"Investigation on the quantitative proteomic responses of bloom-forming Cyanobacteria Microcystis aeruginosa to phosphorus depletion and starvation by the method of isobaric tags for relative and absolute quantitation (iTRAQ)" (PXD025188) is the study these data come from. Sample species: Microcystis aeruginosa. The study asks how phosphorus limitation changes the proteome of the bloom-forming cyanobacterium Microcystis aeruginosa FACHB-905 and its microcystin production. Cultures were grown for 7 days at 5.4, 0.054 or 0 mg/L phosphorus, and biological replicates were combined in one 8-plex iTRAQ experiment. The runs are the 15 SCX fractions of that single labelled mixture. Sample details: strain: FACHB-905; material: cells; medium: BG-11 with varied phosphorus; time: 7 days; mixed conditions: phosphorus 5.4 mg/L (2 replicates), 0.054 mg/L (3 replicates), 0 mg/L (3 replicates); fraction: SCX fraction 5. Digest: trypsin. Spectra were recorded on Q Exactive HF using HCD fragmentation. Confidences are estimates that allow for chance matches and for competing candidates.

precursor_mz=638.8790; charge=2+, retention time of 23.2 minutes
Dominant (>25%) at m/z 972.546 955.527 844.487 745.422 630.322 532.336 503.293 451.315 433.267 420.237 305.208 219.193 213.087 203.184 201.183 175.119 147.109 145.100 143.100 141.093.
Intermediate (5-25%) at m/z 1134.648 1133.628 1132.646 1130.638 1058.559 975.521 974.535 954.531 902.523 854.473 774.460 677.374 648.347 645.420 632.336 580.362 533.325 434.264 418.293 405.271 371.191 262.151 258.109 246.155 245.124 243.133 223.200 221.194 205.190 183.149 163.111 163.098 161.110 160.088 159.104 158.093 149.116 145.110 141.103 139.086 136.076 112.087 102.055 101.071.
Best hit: (+304.21)-QVLEQISR
Match probability: 0.99
Modified residues: an iTRAQ 8-plex tag on the N-terminus; Chemical formula: C48[13C]7H97N16[15N]O17; Monoisotopic mass: 1275.7454 Da; Share of listed intensity explained: 31%; Bonds covered: 7 of 7; Precursor neutral mass: 1275.743 Da; Order not fixed by the main ion series: none
Peaks accounted for: 175.119 (y1); 433.267 (b1); 844.487 (y7); 745.422 (y6); 503.293 (y4); 532.336 (b2); 158.093 (y1-NH3); 632.336 (y5); 245.124 (y2-NH3); 774.460 (b4); 371.191 (int(LEQ)); 645.420 (b3); 112.087 (immonium R-NH3); 902.523 (b5); 262.151 (y2); 405.271 (a1); 102.055 (immonium E); 101.071 (immonium Q)